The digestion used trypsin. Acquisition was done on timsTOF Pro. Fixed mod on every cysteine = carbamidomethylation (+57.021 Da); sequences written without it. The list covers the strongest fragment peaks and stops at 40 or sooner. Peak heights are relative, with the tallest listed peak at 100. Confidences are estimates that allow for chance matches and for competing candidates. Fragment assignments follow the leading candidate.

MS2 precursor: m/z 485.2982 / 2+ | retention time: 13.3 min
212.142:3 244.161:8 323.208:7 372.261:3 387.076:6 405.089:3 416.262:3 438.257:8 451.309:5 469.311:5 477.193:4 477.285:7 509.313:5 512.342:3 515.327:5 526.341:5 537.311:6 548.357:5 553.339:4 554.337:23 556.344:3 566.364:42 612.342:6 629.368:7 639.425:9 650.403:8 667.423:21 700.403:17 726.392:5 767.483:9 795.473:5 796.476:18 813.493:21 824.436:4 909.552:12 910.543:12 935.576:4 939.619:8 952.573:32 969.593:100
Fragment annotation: 416.262 -> y3 +IQR | 515.327 -> y4 +V | 629.368 -> y5 +N | 700.403 -> y6 +A | 813.493 -> y7 +L | 554.337 -> b5 | 667.423 -> b6 +I | 795.473 -> b7 +Q | 612.342 -> y5-NH3 | 796.476 -> y7-NH3 | 537.311 -> b5-NH3 | 650.403 -> b6-NH3 | 526.341 -> a5 | 639.425 -> a6 | 767.483 -> a7 | 969.593 -> prec
Assignment: RLANVIQR
Confidence: 0.99
PTMs: none
Calculated monoisotopic mass: 968.5879 Da
Explained intensity: 57%
Cleavages seen: 7 of 7
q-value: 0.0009